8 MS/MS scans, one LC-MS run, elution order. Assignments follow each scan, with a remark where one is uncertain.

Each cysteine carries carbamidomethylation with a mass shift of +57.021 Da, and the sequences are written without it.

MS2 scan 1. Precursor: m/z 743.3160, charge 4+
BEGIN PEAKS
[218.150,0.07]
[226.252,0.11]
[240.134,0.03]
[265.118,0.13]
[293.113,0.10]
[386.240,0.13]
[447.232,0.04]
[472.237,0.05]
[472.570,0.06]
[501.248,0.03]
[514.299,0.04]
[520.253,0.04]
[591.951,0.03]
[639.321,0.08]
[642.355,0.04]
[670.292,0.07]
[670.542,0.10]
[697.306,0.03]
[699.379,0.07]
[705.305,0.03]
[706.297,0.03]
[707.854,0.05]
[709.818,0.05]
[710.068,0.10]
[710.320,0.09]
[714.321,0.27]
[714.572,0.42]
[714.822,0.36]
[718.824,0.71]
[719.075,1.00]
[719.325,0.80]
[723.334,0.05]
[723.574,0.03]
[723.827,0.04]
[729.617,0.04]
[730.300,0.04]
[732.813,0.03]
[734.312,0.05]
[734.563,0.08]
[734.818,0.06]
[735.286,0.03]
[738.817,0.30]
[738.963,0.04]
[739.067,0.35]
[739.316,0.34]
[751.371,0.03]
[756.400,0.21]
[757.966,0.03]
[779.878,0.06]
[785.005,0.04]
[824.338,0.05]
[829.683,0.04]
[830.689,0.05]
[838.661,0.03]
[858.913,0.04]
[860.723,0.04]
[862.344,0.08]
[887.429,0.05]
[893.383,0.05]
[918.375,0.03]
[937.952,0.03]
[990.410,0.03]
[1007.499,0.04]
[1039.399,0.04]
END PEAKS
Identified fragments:
  719.08 prec-H3PO4++++ iso1
  719.33 prec-H3PO4++++ iso2
  718.82 prec-H3PO4++++
  739.07 prec-NH3++++
  739.32 prec-NH3++++ iso1
  738.82 prec-H2O++++
  756.40 y10
  386.24 y4
  265.12 a2
  293.11 b2
  670.54 y30++++ iso1
  862.34 b28+++
  639.32 y16++
  670.29 y30++++
  218.15 y2
  699.38 y9
  472.57 y17+++ iso1
  779.88 y19++
  893.38 y30+++
  707.85 y17++
  824.34 b7-H3PO4
  887.43 y22++
  472.24 y17+++
  1039.40 b21++
  447.23 y11++
  858.91 y21++
  642.36 y8
  1007.50 y13
  520.25 y19+++
  738.96 b22+++
  514.30 y6
  591.95 y22+++
  240.13 int(APA)
  918.38 b30+++
  757.97 b23+++
  937.95 y23++
  501.25 y18+++
  838.66 b27+++
  990.41 b21-H3PO4++
  751.37 y18++
Proposed sequence: YETS[+79.9663]HSHSSTGGTGSHGNVGGHGGGAGAPAAK
Chance of being right: 25%
Could also be: YETSHS[+79.9663]HSSTGGTGSHGNVGGHGGGAGAPAAK - 25%; YETSHSHS[+79.9663]STGGTGSHGNVGGHGGGAGAPAAK - 20%; YETSHSHSS[+79.9663]TGGTGSHGNVGGHGGGAGAPAAK - 15%
Precursor neutral mass: 2969.235 Da

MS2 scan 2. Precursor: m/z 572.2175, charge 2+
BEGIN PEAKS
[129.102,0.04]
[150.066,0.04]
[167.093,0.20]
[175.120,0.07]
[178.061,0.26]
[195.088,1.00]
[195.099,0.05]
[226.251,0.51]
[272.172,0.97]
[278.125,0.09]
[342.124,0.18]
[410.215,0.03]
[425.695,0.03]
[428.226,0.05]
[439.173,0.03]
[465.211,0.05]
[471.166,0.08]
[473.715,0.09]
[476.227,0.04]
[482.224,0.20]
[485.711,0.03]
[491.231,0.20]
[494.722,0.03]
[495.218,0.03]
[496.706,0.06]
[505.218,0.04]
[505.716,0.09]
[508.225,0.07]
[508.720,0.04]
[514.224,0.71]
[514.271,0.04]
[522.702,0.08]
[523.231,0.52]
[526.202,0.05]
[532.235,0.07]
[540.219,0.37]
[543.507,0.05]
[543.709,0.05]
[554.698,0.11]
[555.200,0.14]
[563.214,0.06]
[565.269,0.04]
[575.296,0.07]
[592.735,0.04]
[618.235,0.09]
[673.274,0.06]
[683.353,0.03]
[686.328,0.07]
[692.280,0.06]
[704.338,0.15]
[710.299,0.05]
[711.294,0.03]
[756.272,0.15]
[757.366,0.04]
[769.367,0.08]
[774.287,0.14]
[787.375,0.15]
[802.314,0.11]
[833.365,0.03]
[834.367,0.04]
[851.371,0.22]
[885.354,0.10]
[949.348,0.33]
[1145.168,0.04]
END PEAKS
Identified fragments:
  195.09 b2
  272.17 y2
  523.23 prec-H3PO4++
  540.22 prec-CH4SO++
  949.35 y7
  851.37 y7-H3PO4
  167.09 a2
  342.12 b3
  704.34 y6-H3PO4
  774.29 b7-H3PO4
  802.31 y6
  885.35 y7-CH4SO
  618.24 b5
  278.13 b3-CH4SO
  471.17 b4
  175.12 y1
  575.30 y5-H3PO4
  673.27 y5
  563.21 prec-H2O++
  428.23 y4-H3PO4
  543.71 y8++
  526.20 y4
  439.17 y3
  494.72 y8-H3PO4++
Proposed sequence: GHM[+15.9949]EFSS[+79.9663]PR
Chance of being right: 98%
Precursor neutral mass: 1142.420 Da

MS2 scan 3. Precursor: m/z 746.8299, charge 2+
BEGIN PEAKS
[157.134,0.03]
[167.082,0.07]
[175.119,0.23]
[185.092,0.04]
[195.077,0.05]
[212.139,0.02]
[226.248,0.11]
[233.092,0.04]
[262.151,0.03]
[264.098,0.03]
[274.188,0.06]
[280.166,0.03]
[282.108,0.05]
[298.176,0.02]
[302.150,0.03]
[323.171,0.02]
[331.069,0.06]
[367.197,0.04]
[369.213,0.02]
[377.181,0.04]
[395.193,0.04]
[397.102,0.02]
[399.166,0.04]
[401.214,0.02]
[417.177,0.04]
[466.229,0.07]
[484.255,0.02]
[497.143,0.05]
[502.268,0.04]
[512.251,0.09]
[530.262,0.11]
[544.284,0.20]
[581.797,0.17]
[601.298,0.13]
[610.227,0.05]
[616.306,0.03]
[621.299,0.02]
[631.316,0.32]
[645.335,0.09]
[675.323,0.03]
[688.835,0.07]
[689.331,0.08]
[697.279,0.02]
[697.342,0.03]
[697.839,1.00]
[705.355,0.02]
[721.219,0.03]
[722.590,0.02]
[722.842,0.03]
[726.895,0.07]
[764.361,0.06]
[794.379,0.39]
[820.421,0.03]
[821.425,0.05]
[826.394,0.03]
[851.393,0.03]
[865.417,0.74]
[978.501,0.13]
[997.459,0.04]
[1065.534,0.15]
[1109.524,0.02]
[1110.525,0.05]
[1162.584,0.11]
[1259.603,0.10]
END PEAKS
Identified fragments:
  697.84 prec-H3PO4++
  865.42 y8
  794.38 y7
  631.32 y6
  175.12 y1
  544.28 y5
  581.80 y11++
  1065.53 y10
  978.50 y9
  601.30 b6-H3PO4
  1162.58 y11
  530.26 b5-H3PO4
  167.08 int(PS-H2O)
  764.36 b7-H3PO4
  331.07 b2
  610.23 b5-H2O
  497.14 b4-H2O
  417.18 b4-H3PO4
  185.09 int(PS)
  233.09 b2-H3PO4
  280.17 int(PSI-H2O)
  851.39 b8-H3PO4
  616.31 y12-H3PO4++
  369.21 int(PSIA)
  298.18 int(PSI)
Proposed sequence: YS[+79.9663]PSIAYSPSNAR
Chance of being right: 99%
Precursor neutral mass: 1491.645 Da

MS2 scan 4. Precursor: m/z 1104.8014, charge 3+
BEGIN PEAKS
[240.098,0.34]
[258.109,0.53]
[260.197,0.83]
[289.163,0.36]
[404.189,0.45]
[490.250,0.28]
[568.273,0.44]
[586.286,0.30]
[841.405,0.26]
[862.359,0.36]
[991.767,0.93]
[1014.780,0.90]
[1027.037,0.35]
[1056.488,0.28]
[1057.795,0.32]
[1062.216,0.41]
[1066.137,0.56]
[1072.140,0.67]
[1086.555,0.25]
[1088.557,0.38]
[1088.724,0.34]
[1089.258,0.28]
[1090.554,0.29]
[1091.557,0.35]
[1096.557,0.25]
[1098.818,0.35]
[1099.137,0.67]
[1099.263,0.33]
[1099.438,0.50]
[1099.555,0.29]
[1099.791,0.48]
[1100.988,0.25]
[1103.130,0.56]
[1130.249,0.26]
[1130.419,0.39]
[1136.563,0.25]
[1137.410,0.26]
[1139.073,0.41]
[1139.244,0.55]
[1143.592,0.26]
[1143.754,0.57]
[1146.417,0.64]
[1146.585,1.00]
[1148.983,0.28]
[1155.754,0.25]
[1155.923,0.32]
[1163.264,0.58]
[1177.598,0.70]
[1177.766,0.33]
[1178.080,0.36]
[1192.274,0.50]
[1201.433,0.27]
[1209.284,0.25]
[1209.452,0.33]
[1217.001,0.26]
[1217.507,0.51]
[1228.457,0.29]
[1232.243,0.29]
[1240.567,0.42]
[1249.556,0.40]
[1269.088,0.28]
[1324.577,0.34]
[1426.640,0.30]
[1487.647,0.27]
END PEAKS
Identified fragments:
  991.77 y24+++
  260.20 y2
  1072.14 prec-H3PO4+++
  1099.14 prec-NH3+++
  1217.51 y19++ iso1
  568.27 b6-H3PO4
  1240.57 y10
  862.36 y13++
  1426.64 y11
  490.25 y4
  1217.00 y19++
Proposed sequence: ATS[+79.9663]PTQTLHSNQQDCHWYEETIDDDLK
Chance of being right: 45%
Could also be: ATSPTQT[+79.9663]LHSNQQDCHWYEETIDDDLK - 15%; ATSPTQTLHS[+79.9663]NQQDCHWYEETIDDDLK - 15%; ATSPT[+79.9663]QTLHSNQQDCHWYEETIDDDLK - 10%
Precursor neutral mass: 3311.382 Da

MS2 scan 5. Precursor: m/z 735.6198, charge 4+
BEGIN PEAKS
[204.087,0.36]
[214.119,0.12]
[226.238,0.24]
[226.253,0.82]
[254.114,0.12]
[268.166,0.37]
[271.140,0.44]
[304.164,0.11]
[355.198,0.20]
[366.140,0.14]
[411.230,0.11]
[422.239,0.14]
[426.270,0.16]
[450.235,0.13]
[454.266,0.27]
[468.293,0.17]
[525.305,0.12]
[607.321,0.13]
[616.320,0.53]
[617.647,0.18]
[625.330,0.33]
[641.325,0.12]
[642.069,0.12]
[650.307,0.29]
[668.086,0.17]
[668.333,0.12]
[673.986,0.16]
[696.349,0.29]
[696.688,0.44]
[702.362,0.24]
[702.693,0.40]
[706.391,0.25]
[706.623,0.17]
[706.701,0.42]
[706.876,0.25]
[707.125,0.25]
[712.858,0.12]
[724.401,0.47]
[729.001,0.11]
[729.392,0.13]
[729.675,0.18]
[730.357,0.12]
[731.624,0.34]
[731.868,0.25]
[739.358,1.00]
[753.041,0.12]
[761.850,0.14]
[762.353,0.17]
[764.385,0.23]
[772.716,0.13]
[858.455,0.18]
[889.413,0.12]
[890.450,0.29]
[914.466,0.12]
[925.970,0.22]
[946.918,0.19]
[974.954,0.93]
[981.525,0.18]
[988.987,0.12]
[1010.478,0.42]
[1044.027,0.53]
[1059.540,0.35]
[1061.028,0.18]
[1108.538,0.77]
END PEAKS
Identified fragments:
  739.36 y19+++
  974.95 y16++
  1108.54 y19++
  616.32 y5
  724.40 b8
  271.14 b3
  1010.48 y17++
  268.17 int(APV)
  1059.54 y19-H3PO4++
  625.33 b7
  650.31 y16+++
  890.45 y24+++
  454.27 int(PVTGV)
  706.39 b8-H2O
  925.97 y16-H3PO4++
  355.20 int(PVTG)
  668.09 y24++++
  762.35 y12++ iso1
  673.99 y17+++
  761.85 y12++
  450.24 b5-NH3
  607.32 b7-H2O
  712.86 y12-H3PO4++
  254.11 b3-NH3
  668.33 y24++++ iso1
Proposed sequence: QAAPVTGVPVAPTLDQRPSRS[+79.9663]DPWSAR
Chance of being right: 50%
Could also be: QAAPVTGVPVAPTLDQRPS[+79.9663]RSDPWSAR - 40%
Precursor neutral mass: 2938.450 Da

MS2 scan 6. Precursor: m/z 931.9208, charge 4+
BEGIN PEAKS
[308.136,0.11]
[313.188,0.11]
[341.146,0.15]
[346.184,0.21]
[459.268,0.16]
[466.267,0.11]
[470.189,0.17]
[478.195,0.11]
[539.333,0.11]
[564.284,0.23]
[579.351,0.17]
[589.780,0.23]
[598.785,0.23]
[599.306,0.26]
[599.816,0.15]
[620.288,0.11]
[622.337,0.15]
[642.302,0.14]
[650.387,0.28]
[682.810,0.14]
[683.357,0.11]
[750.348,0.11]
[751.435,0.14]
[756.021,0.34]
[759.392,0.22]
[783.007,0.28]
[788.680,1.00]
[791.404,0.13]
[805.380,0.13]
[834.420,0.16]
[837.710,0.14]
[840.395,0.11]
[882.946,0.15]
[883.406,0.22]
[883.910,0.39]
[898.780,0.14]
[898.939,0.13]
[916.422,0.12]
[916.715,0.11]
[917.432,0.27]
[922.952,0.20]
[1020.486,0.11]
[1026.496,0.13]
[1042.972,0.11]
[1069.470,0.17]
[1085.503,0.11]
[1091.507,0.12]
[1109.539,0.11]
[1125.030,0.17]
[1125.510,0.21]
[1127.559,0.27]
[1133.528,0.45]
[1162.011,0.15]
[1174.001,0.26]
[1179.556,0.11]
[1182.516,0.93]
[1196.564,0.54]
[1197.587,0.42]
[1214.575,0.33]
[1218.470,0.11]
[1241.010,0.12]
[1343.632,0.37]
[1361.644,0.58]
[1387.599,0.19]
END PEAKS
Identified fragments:
  788.68 y20+++
  1182.52 y20++
  1361.64 b13
  1196.56 b12-H2O
  1133.53 y20-H3PO4++
  883.91 y15++ iso1
  1343.63 b13-H2O
  1214.58 b12
  650.39 b7
  599.31 y10++
  1174.00 y20-NH3++
  883.41 y15++
  759.39 y6
  346.18 y3
  1069.47 y18++
  470.19 int(PENE)
  579.35 b6
  834.42 y15-H3PO4++
  459.27 y4
  341.15 int(PEN)
  622.34 y5
  751.44 b8
  837.71 y21+++
  682.81 y11++
  898.94 y16-H3PO4++
  1026.50 b10
  1020.49 y18-H3PO4++
  466.27 b5
  683.36 y12-H3PO4++
  1109.54 b11-H2O
Proposed sequence: TPPGLLATCDTSFPENEESNTVS[+79.9663]PQNVHYIGNR
Chance of being right: 90%
Could also be: PTPGLLATCDTSFPENEESNTVS[+79.9663]PQNVHYIGNR - 5%
Precursor neutral mass: 3723.654 Da

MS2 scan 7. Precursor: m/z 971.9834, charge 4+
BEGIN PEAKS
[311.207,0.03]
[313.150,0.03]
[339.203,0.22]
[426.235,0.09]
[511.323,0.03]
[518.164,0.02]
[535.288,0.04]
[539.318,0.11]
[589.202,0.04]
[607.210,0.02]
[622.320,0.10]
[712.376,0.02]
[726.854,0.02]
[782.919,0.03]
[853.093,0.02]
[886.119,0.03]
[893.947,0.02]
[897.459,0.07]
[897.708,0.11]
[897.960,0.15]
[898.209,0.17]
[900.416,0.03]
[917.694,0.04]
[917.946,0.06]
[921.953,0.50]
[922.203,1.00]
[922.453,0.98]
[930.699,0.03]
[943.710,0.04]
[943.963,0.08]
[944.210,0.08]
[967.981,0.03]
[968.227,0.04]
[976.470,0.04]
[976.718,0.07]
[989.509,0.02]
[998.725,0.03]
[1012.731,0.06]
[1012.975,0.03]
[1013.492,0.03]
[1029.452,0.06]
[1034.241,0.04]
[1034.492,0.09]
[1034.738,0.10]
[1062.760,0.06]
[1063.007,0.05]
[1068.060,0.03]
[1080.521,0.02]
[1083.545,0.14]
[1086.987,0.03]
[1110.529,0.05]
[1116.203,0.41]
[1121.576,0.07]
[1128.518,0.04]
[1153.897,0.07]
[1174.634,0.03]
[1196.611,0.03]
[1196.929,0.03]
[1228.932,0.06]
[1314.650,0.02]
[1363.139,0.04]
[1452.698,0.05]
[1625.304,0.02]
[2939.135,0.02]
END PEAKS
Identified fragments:
  922.20 y32++++ iso1
  922.45 y32++++ iso2
  921.95 y32++++
  1116.20 y29+++
  539.32 b5
  622.32 y5
  426.24 b4
  944.21 y33++++ iso2
  943.96 y33++++ iso1
  1153.90 y30+++
  1228.93 y32+++
  1029.45 y8
  1452.70 y12
  943.71 y33++++
  535.29 y4
  1128.52 y9
  1086.99 y18++
  511.32 a5
  900.42 y7
  726.85 y12++
Proposed sequence: ISPQIPNLNLATHQGKPGHVYS[+79.9663]PNLVEYDSPYQK
Chance of being right: 65%
Could also be: ISPQIPNLNLATHQGKPGHVY[+79.9663]SPNLVEYDSPYQK - 20%
Precursor neutral mass: 3883.904 Da

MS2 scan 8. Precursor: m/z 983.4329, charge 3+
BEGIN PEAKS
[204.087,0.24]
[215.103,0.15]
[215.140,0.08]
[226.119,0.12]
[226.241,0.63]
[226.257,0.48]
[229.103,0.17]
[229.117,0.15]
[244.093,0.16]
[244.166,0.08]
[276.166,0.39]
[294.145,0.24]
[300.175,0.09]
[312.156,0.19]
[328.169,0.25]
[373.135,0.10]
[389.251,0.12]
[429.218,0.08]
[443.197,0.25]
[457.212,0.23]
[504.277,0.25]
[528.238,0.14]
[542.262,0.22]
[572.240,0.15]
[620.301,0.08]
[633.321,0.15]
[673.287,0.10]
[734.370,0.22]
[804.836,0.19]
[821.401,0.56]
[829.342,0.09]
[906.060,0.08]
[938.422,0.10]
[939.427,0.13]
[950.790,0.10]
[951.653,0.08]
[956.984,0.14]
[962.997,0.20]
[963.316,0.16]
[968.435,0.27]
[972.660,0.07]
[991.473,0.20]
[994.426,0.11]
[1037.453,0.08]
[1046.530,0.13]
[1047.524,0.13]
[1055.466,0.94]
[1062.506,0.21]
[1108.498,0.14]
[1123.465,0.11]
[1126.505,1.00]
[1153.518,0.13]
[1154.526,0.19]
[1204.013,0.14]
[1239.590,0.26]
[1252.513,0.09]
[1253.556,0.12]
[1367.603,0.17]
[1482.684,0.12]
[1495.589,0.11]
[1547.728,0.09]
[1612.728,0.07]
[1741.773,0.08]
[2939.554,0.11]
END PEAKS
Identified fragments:
  1126.51 y10
  1055.47 y9
  821.40 y7
  276.17 y2
  968.44 y8
  1239.59 y11
  504.28 y4
  328.17 int(PMV)
  443.20 b4
  294.15 b3-H2O
  457.21 int(PMVE)
  734.37 y6
  542.26 b5
  1062.51 y10-CH4SO
  991.47 y9-CH4SO
  312.16 b3
  1367.60 y24++
  229.10 int(PM)
  244.09 int(DQ)
  633.32 y5
  229.12 int(VE)
  215.10 b2
  572.24 int(PMVED)
  528.24 y9++
  1108.50 y10-H2O
  1204.01 y21++
  389.25 y3
  1253.56 y22++
  1482.68 y13
  373.14 int(EDQ)
  673.29 int(PMVEDT)
  1547.73 y14-CH4SO
  429.22 int(TPMV)
  215.14 int(IT)
  620.30 y11++
  1037.45 y9-H2O
Proposed sequence: [+42.0106]-ATPMVEDTSSFEEDQLASM[+15.9949]STEDITR
Chance of being right: 99%
Precursor neutral mass: 2947.277 Da

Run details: Taxonomy: Arabidopsis thaliana. Conditions of this sample: strain: Col-0; genotype: wild type; material: shoot; treatment: abscisic acid (ABA); dose: 50 µM; time: 90 min; extract: phosphopeptide enrichment (HAMMOC). Digested with trypsin. Spectra were recorded on Q Exactive using HCD fragmentation.